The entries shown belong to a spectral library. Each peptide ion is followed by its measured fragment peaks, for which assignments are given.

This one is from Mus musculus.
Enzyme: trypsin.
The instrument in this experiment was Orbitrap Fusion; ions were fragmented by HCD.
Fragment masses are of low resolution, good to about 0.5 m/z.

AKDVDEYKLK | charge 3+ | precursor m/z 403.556
- (129.2,100) "y1-H2O"
- (130.1,17)
- (136.1,22) "imm Y"
- (147.2,17) "y1"
- (175.2,5)
- (187.2,49)
- (215.1,9)
- (226.2,7)
- (245.1,7)
- (260.2,14) "y2"
- (276.3,9) "y4^2"
- (292.2,12)
- (315.2,8) "b3"
- (330.1,5)
- (331.8,9)
- (371.2,6) "y3-NH3"
- (372.2,10)
- (388.3,11) "y3"
- (408.1,3)
- (458.2,3)
- (459.2,4)
- (505.3,6) "y8^2"
- (516.2,3)
- (529.2,6) "b5"
- (551.4,13) "y4"
- (552.3,4) "y4 13C"
- (569.3,5) "y9^2"
- (622.2,2)
- (629.2,4)
- (647.3,3)
- (649.3,5)
- (662.3,3) "y5-H2O"
- (680.3,7) "y5"
- (777.4,3) "y6-H2O"
- (792.4,2)
- (795.3,23) "y6"
- (796.3,9) "y6 13C"
- (863.4,2)
- (894.4,2) "y7"
- (1009.5,3) "y8"
How sure: near certain

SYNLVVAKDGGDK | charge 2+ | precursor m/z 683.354
- (129.1,10) "y1-H2O"
- (136.2,8) "imm Y"
- (147.0,7) "y1"
- (200.1,16)
- (216.2,15)
- (223.1,52) "a2"
- (228.2,12)
- (251.1,25) "b2"
- (327.2,10)
- (365.1,58) "b3"
- (366.1,12) "b3 13C"
- (376.2,24) "y4"
- (445.0,11) "y9^2"
- (450.2,16) "a4"
- (478.2,33) "b4"
- (479.1,8) "b4 13C"
- (491.2,17) "y5"
- (532.3,10)
- (546.3,6)
- (549.5,8)
- (558.4,24) "y11^2"
- (577.2,16) "b5"
- (619.3,18) "y6"
- (674.9,12)
- (690.3,44) "y7"
- (691.3,12) "y7 13C"
- (730.3,9) "b7-NH3"
- (771.3,8) "y8-H2O"
- (789.4,100) "y8"
- (790.4,31) "y8 13C"
- (858.4,8) "b8-NH3"
- (888.4,81) "y9"
- (889.3,34) "y9 13C"
- (987.4,6)
- (1001.5,22) "y10"
- (1002.5,12) "y10 13C"
- (1115.5,24) "y11"
- (1116.6,10) "y11 13C"
- (1150.6,14)
- (1151.6,8)
How sure: near certain